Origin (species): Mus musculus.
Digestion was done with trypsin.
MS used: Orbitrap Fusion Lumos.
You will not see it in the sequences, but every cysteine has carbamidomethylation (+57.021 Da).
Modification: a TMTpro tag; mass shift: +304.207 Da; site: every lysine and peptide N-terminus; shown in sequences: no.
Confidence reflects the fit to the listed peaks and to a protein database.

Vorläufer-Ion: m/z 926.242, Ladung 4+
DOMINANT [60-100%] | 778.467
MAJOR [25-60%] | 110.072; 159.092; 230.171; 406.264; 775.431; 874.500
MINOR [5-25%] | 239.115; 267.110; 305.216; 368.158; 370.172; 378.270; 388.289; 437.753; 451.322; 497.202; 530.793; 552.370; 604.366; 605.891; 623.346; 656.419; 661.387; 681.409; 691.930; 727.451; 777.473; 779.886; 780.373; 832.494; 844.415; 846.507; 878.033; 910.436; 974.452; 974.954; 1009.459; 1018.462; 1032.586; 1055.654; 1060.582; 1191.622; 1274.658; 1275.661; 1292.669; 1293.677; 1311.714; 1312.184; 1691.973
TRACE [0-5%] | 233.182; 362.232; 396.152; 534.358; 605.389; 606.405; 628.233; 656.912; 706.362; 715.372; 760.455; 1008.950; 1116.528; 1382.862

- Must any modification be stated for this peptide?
  None to report.

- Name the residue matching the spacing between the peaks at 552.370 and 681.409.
  Here the gap is 129.039, a match for glutamate (E) with its residue mass of 129.043.

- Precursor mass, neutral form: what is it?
  A neutral mass of 3700.939 Da follows from (m/z − 1.00728) × 4.

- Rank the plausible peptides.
  - TPTGNVWMTHEEMESLTAATKPETK | firm

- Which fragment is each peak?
  451.322 y1, 552.370 y2, 681.409 y3, 778.467 y4, 605.891 y5++, 656.419 y6++, 1382.862 y7, 691.930 y7++, 727.451 y8++, 878.033 y11++, 406.264 b1, 604.366 b3, 661.387 b4, 775.431 b5, 874.500 b6, 1060.582 b7, 1191.622 b8, 1292.669 b9, 715.372 b10++, 779.886 b11++, 844.415 b12++, 974.452 b14++, 534.358 y2-H2O, 760.455 y4-H2O, 1274.658 b9-H2O, 706.362 b10-H2O++, 1009.459 b15-NH3++, 1116.528 b17-NH3++, 378.270 a1, 846.507 a6, 1032.586 a7, 239.115 internal-TH, 267.110 internal-HE, 368.158 internal-THE, 370.172 internal-PTGN, 396.152 internal-HEE, 497.202 internal-THEE, 110.072 immonium H, 159.092 immonium W, 305.216 intact tag, 974.954 b14++ isotope, 1275.661 b9-H2O isotope, 1293.677 b9 isotope

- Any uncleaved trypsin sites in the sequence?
  No.